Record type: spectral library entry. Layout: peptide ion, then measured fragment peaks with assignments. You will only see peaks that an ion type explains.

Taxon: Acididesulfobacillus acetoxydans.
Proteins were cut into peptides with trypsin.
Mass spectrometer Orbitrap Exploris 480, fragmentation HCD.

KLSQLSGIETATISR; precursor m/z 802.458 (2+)
1475.818[16] y14+
1363.737[52] y13+ isotope
1362.730[51] y13+
1276.704[13] y12+ isotope
1275.698[11] y12+
1147.636[39] y11+
1034.555[100] y10+
947.519[43] y9+
890.492[7] y8+
827.512[12] b8+
794.440[32] precursor-NH3++ isotope
793.945[29] precursor-NH3++
793.453[23] precursor-H2O++
777.415[26] y7+
648.372[18] y6+
570.361[16] b5+
553.343[10] b5-NH3+
542.369[7] a5+
476.285[5] y4+
457.277[8] b4+
440.253[9] b4-NH3+
375.237[6] y3+
329.226[8] b3+
329.183[15] internal-LSQ
242.188[15] b2+
216.099[14] internal-SQ
214.191[6] a2+
175.121[19] y1+
171.113[7] internal-GI
101.072[5] imm. Q
Assignment confidence: 99%

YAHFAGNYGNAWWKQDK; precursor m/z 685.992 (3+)
890.444[12] y6+
842.906[8] y14++
834.397[11] y14-NH3++
833.880[4] b14++
761.338[5] b7+
704.377[8] y5+
607.952[6] y15+++
519.230[3] b4+
518.290[5] y4+
390.198[3] y3+
372.167[8] b3+
159.092[10] imm. W
147.114[7] y1+
136.077[11] imm. Y
130.086[4] y1-NH3+
129.103[100] y1-H2O+
120.081[7] imm. F
110.072[10] imm. H
Assignment confidence: 99%

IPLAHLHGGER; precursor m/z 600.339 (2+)
1086.583[8] y10+
1025.551[2] b10+
989.532[19] y9+
876.449[21] y8+
805.409[27] y7+
782.469[2] b7+
668.351[22] y6+
645.410[5] b6+
617.414[1] a6+
591.335[7] precursor-H2O++
555.265[28] y5+
543.796[100] y10++
535.286[3] y10-NH3++
534.788[3] y10-H2O++
532.327[10] b5+
504.329[6] a5+
495.271[9] y9++
438.727[18] y8++
418.206[10] y4+
403.209[11] y7++
395.266[6] b4+
367.271[2] a4+
324.228[3] b3+
322.188[2] internal-LAH
306.218[2] b3-H2O+
282.182[8] internal-PLA
251.153[2] internal-HL
211.145[15] b2+
209.103[2] internal-AH
183.150[11] a2+
175.120[7] y1+
110.072[7] imm. H
Assignment confidence: 99%

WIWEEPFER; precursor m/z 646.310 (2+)
992.453[100] y7+
806.370[30] y6+
677.328[20] y5+
637.801[4] precursor-NH3++
548.285[29] y4+
531.260[6] y4-NH3+
488.211[5] y7-NH3++
316.130[3] internal-WE
300.172[9] b2+
272.177[72] a2+
175.120[12] y1+
159.093[26] imm. W
120.082[4] imm. F
102.056[5] imm. E
Assignment confidence: 99%